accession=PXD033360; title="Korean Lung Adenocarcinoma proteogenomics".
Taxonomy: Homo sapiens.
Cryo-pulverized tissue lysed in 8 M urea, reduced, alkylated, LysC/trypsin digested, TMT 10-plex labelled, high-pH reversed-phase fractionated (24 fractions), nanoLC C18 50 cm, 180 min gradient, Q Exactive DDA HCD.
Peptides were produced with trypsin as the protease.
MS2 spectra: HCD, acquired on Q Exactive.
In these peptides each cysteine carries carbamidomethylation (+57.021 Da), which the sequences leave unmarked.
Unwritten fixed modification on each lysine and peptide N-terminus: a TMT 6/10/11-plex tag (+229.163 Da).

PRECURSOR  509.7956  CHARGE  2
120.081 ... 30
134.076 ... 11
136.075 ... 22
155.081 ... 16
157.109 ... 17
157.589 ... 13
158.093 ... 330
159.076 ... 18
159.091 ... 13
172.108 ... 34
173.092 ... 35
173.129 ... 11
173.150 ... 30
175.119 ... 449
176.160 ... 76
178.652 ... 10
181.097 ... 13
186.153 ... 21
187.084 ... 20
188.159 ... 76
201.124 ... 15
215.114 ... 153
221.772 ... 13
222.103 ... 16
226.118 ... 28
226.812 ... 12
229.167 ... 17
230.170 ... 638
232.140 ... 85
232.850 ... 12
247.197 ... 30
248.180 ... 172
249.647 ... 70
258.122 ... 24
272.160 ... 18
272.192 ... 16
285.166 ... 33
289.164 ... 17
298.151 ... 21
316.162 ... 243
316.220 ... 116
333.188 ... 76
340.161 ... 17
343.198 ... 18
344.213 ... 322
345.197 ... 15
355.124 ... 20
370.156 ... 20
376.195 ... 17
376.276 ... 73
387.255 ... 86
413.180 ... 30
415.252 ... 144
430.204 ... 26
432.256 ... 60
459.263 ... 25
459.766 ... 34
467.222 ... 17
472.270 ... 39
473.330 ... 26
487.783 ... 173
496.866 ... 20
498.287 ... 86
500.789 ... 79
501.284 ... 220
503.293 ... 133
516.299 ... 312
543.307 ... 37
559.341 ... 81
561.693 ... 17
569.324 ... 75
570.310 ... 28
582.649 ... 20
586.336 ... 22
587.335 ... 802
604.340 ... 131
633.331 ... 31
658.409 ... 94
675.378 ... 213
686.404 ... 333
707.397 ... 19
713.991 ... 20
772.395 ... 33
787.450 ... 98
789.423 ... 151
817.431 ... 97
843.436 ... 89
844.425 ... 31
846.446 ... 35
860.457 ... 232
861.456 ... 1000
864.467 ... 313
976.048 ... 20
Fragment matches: y1 +R = 175.12, y2 +G = 232.14, y3 +T = 333.19, y4 +V = 432.26, y5 +A = 503.29, y6 +T = 604.34, y7 +A = 675.38, b1 +N = 344.21, b2 +A = 415.25, b3 +T = 516.30, b4 +A = 587.34, b5 +V = 686.40, b6 +T = 787.45, y1-18 = 157.11, y1-17 = 158.09, y2-17 = 215.11, y3-17 = 316.16, y6-18 = 586.34, b3-18 = 498.29, b4-18 = 569.32, b4-17 = 570.31, a1 = 316.22, a2 = 387.26, a4 = 559.34, a5 = 658.41, parent-18^2 = 500.79, parent-17^2 = 501.28, int AT-18 = 155.08, int TG = 159.08, int AT = 173.09, int VT-28 = 173.13, int VT = 201.12, int TAV = 272.16, int ATAV = 343.20, intact tag = 230.17
Putative peptide: NATAVTGR (confidence 0.99)
Mods: only the fixed ones | Formula: C39[13C]4H76N13[15N]O14 | Calculated monoisotopic mass: 1017.5770 Da | Intensity explained: 61% | Bond coverage: 7 of 7 | Precursor neutral mass: 1017.577 Da